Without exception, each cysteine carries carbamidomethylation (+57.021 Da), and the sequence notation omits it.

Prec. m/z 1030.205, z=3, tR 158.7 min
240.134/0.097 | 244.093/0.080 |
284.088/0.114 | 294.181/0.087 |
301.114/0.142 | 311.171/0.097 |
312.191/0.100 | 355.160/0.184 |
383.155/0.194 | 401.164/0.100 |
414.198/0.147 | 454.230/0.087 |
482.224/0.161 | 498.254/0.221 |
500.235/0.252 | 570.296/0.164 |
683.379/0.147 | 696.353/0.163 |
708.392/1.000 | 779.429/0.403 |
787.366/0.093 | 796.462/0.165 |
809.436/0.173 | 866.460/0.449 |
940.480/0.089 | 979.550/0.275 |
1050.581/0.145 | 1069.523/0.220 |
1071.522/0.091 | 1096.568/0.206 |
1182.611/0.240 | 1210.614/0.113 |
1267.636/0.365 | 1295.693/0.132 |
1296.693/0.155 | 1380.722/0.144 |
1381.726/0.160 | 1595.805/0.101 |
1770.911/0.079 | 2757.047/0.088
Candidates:
* EN(+0.98)GVVPVIMEILGQDILGCALSAPLTSYK (45%)
Matched peaks: 244.093 QD internal | 284.088 b3-18 | 294.181 PLT-18 internal | 301.114 GQD internal | 312.191 PLT internal | 383.155 b4-18 | 401.164 b4 | 414.198 LGQD internal | 482.224 b5-18 | 498.254 y4 | 500.235 b5 | 570.296 PVIME internal | 683.379 PVIMEI internal | 696.353 b7 | 708.392 y6 | 779.429 y7 | 809.436 b8 | 866.460 y8 | 940.480 b9 | 979.550 y9 | 1050.581 y10 | 1069.523 b10 | 1182.611 b11 | 1210.614 y11 | 1267.636 y12 | 1295.693 b12 | 1296.693 b12+i | 1380.722 y13 | 1381.726 y13+i | 1595.805 b15

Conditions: organism=Dicentrarchus labrax. Recorded for this sample: material: liver; time: 85 days of feeding. Protease: trypsin. Mass spectrometer used: Q Exactive.